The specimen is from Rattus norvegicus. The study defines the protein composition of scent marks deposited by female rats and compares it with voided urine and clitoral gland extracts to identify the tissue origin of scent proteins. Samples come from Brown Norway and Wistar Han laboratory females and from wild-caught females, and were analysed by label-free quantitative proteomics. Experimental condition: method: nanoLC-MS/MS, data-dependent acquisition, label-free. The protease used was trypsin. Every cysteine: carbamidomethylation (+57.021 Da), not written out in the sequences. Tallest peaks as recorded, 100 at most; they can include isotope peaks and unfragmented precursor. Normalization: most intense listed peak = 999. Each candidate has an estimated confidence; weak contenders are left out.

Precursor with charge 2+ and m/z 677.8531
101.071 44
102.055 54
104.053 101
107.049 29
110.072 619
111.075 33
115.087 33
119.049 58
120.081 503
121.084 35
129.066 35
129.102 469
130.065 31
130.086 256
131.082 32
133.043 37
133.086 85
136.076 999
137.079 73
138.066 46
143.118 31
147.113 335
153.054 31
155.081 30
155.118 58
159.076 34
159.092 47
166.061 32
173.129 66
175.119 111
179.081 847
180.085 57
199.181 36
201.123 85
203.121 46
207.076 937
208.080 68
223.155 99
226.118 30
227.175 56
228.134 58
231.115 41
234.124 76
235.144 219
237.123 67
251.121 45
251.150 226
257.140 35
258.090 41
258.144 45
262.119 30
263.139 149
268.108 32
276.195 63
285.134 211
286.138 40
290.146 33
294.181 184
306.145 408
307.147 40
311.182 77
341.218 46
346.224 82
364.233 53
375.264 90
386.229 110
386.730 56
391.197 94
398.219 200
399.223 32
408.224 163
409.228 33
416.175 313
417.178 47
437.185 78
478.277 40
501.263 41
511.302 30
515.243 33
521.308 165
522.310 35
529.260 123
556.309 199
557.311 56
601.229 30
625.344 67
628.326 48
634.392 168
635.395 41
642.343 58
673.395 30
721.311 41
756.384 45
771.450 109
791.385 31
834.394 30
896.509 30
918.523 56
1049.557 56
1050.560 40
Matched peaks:
ion	m/z
y1 +K	147.113
y2 +F	294.181
y3 +N	408.224
y4 +I	521.308
y5 +L	634.392
y6 +H	771.450
y6++	386.229
y7 +F	918.523
y8 +M	1049.557
b1 +(+43.01)-Y	207.076
b2 +V	306.145
b3 +M	437.185
b5 +FH	721.311
b6 +L	834.394
y1-H2O	129.102
y1-NH3	130.086
y3-NH3	391.197
a1	179.081
internal LI-CO	199.181
internal VM-CO	203.121
internal HL-CO	223.155
internal LI	227.175
internal IN	228.134
internal VM	231.115
internal NF-CO	234.124
internal HL	251.150
internal FH-CO	257.140
internal NF	262.119
internal FH	285.134
internal LIN	341.218
internal HLI	364.233
internal FHL	398.219
internal MFH	416.175
internal HLIN	478.277
internal FHLI	511.302
internal VMFH	515.243
internal MFHL	529.260
imm M	104.053
imm H	110.072
imm F	120.081
imm Y	136.076
imm H M+1	111.075
imm F M+1	121.084
imm Y M+1	137.079
a1 M+1	180.085
b1 M+1	208.080
internal FH M+1	286.138
b2 M+1	307.147
y6++ M+1	386.730
internal FHL M+1	399.223
y3 M+1	409.228
internal MFH M+1	417.178
y4 M+1	522.310
y5 M+1	635.395
y8 M+1	1050.560
Sequence: (+43.01)-YVMFHLINFK - high
PTMs: carbamylation on the N-terminus | Elemental formula: C66H95N15O14S | Precursor error: +0.9 ppm | Intensity explained: 78% | Precursor neutral mass: 1353.692 Da